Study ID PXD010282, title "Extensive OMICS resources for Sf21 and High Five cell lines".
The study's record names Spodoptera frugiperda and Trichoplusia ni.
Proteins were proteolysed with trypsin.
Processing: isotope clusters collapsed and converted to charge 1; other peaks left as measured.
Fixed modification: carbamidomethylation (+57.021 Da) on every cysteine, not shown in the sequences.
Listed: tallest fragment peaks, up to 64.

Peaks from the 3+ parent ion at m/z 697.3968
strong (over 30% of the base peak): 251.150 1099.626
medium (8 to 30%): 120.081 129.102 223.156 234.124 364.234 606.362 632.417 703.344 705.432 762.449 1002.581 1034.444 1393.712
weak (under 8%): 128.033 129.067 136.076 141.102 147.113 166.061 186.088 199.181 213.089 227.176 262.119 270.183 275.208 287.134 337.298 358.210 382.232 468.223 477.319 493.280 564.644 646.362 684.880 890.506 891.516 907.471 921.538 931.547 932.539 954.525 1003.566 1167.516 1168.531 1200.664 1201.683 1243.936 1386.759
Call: LHIIEVGQTPAGNQPFLKK
Assignment confidence: near certain
PTMs: none
Theoretical neutral mass: 2089.1684 Da
Error: +0.1 ppm
Cleavages seen: 13 of 18
Measured neutral mass: 2089.169 Da
Ions assigned: imm F = 120.081; int AG = 129.067; y1-18 = 129.102; y1 = 147.113; int GQ = 186.088; int II-28 = 199.181; a2 = 223.156; int II = 227.176; b2 = 251.150; y2 = 275.208; int GQT = 287.134; int PFL = 358.210; b3 = 364.234; int PAGNQ = 468.223; b4 = 477.319; y9-17^2 = 493.280; b5 = 606.362; y5 = 632.417; y13-17^2 = 684.880; b6 = 705.432; b7 = 762.449; b8 = 890.506; y8 = 931.547; y9 = 1002.581; y10 = 1099.626; y11 = 1200.664